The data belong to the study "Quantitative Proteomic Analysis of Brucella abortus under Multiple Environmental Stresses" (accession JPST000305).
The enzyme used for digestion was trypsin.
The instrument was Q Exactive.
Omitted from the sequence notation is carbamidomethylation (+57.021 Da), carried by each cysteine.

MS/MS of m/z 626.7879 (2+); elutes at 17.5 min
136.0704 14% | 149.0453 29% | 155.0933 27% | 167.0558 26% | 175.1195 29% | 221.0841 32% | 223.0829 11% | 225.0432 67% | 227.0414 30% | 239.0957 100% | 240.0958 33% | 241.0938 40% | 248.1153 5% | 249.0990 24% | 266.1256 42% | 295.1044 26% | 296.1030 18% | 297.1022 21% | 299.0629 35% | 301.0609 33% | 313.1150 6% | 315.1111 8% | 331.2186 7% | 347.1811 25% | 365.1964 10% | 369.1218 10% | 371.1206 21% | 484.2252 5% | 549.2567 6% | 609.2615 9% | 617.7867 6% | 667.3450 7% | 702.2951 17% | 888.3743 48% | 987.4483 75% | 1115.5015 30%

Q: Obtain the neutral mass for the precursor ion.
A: Take the m/z, subtract 1.00728, multiply what remains by 2, and you get 1251.561 Da.

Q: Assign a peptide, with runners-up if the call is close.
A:
#1 HQVWMSHGDR, 0.99

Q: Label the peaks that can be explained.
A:
m/z 175.1195: y1
m/z 248.1153: b2-H2O
m/z 249.0990: b2-NH3
m/z 266.1256: b2
m/z 347.1811: b3-H2O
m/z 365.1964: b3
m/z 484.2252: y4
m/z 549.2567: y9-H2O 2+
m/z 617.7867: parent-H2O 2+
m/z 702.2951: y6
m/z 888.3743: y7
m/z 987.4483: y8
m/z 1115.5015: y9

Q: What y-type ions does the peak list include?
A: y1, y4, y6, y7, y8 and y9.

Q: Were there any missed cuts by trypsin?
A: No site was missed.

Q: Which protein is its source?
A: GMP synthase [glutamine-hydrolyzing] (guaA, Q577H0), residues 132 to 141.